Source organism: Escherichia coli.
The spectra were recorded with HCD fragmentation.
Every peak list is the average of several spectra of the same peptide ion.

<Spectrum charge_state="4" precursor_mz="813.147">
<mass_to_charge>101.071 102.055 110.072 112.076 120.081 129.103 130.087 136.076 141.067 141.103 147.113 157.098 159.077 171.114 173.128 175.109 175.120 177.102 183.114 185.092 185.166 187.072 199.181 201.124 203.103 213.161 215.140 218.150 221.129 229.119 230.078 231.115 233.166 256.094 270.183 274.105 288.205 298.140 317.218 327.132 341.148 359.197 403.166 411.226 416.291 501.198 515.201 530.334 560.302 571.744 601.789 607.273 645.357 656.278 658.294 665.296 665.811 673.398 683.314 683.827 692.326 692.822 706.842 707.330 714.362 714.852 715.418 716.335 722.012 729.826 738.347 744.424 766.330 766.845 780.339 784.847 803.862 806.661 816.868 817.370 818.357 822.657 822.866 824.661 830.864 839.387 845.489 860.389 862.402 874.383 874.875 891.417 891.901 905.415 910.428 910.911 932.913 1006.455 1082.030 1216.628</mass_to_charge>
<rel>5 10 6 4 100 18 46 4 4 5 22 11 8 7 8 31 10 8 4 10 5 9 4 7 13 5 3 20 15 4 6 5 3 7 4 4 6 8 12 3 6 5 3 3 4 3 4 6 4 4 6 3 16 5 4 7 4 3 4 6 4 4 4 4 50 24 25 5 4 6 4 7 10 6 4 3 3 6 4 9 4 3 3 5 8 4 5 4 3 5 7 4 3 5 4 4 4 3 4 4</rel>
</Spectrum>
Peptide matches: {"IVGM(ox)TTFGESAPAEQLFEEFGFTVDNVVAK": 0.90}
Modifications: oxidation on M4
Elemental formula: C147H221N33O48S
Monoisotopic mass: 3248.5587 Da
Stretches of unproven order: I1-V2, M4-F22
Peak identities:
m/z 120.081: imm. F
m/z 130.087: y1-NH3
m/z 147.113: y1
m/z 218.150: y2
m/z 129.103: y1-H2O
m/z 645.357: y6
m/z 317.218: y3
m/z 102.055: imm. E
m/z 298.140: int(PAE)
m/z 744.424: y7
m/z 256.094: int(GES-H2O)
m/z 201.124: y2-NH3
m/z 530.334: y5
m/z 845.489: y8
m/z 101.071: imm. Q
m/z 185.166: a2
m/z 213.161: b2
m/z 274.105: int(GES)
m/z 270.183: b3
m/z 416.291: y4